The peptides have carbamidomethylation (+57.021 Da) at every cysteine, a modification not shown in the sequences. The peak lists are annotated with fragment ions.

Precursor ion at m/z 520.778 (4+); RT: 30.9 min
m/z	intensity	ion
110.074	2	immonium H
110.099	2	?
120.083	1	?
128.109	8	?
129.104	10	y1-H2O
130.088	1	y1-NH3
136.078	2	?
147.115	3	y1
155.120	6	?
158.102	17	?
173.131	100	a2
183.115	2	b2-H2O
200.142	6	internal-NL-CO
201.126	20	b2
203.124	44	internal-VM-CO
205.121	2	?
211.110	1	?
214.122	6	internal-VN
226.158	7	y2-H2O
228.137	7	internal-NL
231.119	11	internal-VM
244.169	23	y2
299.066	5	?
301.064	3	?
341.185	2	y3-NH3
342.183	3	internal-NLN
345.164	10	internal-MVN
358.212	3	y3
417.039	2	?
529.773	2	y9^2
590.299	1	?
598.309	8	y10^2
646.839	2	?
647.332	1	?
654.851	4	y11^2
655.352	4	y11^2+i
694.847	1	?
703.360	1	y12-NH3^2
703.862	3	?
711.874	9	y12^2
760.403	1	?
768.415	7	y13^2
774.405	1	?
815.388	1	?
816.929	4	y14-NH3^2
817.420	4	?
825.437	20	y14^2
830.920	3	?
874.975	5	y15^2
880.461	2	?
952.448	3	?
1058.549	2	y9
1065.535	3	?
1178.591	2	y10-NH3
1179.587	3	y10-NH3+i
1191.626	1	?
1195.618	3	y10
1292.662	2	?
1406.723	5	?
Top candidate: TVMVNLNIHNRNTNTNPK
Certainty: confident, 99%
Mods: none; Monoisotopic mass: 2079.0644 Da; Explained intensity: 80%; Cleavages seen: 11 of 17; From protein: Interleukin-17A (IL17A, Q16552); Protein positions: 44-61; Protein's organism: Homo sapiens; Precursor neutral mass: 2079.083 Da; Stretches of unproven order: T1-V2, N10-T15

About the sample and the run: Derived from Homo sapiens. Protease: trypsin. Note that fragmentation was by HCD.